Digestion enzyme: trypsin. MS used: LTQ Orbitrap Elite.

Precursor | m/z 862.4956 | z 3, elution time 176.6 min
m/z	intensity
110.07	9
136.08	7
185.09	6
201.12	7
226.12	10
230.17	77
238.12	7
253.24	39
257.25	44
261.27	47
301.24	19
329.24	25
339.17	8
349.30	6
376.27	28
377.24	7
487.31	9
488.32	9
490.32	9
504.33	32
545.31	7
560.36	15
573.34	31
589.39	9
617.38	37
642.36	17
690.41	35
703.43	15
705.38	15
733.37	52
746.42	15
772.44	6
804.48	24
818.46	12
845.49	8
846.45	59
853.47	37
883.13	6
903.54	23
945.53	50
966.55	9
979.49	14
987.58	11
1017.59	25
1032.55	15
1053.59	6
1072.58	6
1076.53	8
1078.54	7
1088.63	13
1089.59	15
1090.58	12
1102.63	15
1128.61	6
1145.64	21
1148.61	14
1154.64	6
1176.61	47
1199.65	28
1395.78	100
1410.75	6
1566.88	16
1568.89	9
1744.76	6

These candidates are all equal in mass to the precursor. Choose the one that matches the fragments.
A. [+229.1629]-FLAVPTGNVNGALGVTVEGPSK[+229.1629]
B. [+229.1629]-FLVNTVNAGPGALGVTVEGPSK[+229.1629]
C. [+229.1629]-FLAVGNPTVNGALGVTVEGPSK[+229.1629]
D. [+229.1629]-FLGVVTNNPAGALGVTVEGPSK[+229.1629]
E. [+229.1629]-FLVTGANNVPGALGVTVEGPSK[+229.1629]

Answer: B, [+229.1629]-FLVNTVNAGPGALGVTVEGPSK[+229.1629]. Counting the matched b and y ions gives 8 for A, 16 for B, 8 for C, 8 for D and 10 for E.

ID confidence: high
Identified fragments: 376.27 (y1) | 560.36 (y3) | 617.38 (y4) | 746.42 (y5) | 845.49 (y6) | 1102.63 (y9) | 1568.89 (y15) | 377.24 (b1) | 490.32 (b2) | 589.39 (b3) | 703.43 (b4) | 804.48 (b5) | 903.54 (b6) | 1017.59 (b7) | 1088.63 (b8) | 1145.64 (b9) | 1128.61 (b9-NH3) | 226.12 (int. AGP) | 230.17 (tag ion)